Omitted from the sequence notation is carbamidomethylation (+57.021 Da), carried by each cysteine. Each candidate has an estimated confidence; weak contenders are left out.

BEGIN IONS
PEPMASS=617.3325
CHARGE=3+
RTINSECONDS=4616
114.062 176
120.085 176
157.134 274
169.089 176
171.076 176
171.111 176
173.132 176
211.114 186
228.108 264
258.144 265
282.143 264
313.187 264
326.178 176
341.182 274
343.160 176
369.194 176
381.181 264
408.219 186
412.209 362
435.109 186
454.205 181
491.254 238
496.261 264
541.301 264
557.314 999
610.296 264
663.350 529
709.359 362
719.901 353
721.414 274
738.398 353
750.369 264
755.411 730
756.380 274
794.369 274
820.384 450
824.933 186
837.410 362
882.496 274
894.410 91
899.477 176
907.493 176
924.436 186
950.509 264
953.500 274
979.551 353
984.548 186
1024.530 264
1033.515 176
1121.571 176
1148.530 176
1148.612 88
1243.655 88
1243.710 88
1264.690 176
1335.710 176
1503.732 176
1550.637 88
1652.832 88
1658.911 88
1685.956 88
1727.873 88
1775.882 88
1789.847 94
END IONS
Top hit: [Acetyl]-ANLAIAAAAAAARDPAVDR
How sure: probable, 90%
Alternatives: none
Mods: acetylation on the N-terminus; Formula: C78H132N26O26; Calculated mass: 1848.9806 Da; Mass error: -2.7 ppm; Intensity explained: 24%; Neutral mass: 1848.976 Da; Residues the ladder does not order: A1-L3, A12-D14, P15-R19
Marked peaks: 313.187: a3, 341.182: b3, 557.314: y5, 663.350: y14^2+, 719.901: y15^2+, 755.411: y16^2+, 899.477: y8, 1024.530: y10-NH3

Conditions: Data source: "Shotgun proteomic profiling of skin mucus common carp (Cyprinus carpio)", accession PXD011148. Sampled organism(s): Cyprinus carpio. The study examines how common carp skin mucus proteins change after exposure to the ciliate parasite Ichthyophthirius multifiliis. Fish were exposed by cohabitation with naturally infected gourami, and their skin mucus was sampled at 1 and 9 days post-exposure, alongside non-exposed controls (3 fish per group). Sample conditions: material: skin mucus; treatment: non-exposed control; group: non-exposed control. Proteins were digested with trypsin. Analysis was carried out on TripleTOF 5600.